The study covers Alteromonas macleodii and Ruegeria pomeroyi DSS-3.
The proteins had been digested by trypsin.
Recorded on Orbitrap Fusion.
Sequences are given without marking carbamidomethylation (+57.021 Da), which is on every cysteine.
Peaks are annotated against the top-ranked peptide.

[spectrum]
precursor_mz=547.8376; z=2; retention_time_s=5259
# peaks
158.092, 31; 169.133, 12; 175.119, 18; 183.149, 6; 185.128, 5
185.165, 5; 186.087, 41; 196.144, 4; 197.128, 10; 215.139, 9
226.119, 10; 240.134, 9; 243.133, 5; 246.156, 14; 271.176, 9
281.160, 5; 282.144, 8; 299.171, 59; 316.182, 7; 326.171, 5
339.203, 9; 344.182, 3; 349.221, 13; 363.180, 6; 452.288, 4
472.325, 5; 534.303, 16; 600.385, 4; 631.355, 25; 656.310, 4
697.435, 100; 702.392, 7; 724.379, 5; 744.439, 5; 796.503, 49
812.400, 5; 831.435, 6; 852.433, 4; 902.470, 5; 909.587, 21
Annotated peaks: 697.435 -> y6, 299.171 -> b3, 796.503 -> y7, 186.087 -> b2, 158.092 -> a2, 909.587 -> y8, 175.119 -> y1, 246.156 -> y2, 349.221 -> y6 2+, 169.133 -> internal VP-CO, 226.119 -> internal PQ, 197.128 -> internal VP, 339.203 -> internal PQL, 271.176 -> a3, 282.144 -> b3-NH3, 281.160 -> b3-H2O, 472.325 -> y4, 185.128 -> internal AI, 600.385 -> y5, 452.288 -> internal PQLL
Likeliest peptide: NAIVPQLLAR
Confidence: high
Lower-ranked matches: -
Elemental formula: C49H87N15O13
Theoretical neutral mass: 1093.6608 Da
Mass error: -0.1 ppm
Backbone bonds with an ion: 7 of 9
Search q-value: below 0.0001
Source protein: C4-dicarboxylate transport sensor protein DctB (SPO1891, Q5LS77)
Taxon: Ruegeria pomeroyi
Order not fixed by the main ion series: N1-A2